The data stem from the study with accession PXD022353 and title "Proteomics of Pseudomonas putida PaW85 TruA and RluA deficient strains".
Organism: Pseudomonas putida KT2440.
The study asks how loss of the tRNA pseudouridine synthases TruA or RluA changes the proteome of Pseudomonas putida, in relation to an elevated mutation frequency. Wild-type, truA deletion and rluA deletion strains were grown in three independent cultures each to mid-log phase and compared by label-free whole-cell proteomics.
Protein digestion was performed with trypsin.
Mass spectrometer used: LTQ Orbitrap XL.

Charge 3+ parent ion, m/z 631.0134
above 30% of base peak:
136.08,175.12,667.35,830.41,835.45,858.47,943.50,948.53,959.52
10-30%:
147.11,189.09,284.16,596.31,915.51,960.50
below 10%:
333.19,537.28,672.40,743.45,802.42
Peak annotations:
y1 +K	147.11
y2 +W	333.19
y4 +GF	537.28
y7 +GLQ	835.45
y8 +L	948.53
b6	596.31
b7 +A	667.35
b8 +Y	830.41
b9 +I	943.50
y14-NH3^2+	802.42
a9	915.51
imm Y	136.08
Assignment: RGGEPVAYILGLQGFWK
Confidence: confident
Chemical formula: C90H135N23O22; Bond coverage: 8 of 16; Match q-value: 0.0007; Taxon: Pseudomonas putida; Measured neutral mass: 1890.018 Da; Stretches of unproven order: R1-V6, G11-Q13, G14-F15